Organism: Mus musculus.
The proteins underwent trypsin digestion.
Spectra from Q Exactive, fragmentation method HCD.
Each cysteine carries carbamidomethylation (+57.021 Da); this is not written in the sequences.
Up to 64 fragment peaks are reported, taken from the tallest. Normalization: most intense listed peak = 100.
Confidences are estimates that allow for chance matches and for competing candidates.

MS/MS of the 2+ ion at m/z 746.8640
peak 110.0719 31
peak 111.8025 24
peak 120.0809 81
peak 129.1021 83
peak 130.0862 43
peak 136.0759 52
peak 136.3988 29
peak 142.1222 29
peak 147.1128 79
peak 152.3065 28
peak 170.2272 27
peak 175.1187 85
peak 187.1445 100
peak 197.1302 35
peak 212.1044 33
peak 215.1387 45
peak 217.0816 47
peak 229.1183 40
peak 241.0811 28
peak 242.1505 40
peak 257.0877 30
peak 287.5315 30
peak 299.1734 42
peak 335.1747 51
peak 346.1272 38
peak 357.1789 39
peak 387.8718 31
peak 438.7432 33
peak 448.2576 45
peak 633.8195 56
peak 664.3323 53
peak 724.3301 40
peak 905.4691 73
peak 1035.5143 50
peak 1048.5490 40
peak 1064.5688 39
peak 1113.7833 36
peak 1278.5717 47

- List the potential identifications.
  LTDEELQTDLGMK (very high)

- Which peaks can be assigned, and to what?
  147.1128 y1+
335.1747 y3+
448.2576 y4+
664.3323 y6+
905.4691 y8+
215.1387 b2+
129.1021 y1-H2O+
130.0862 y1-NH3+
197.1302 b2-H2O+
187.1445 a2+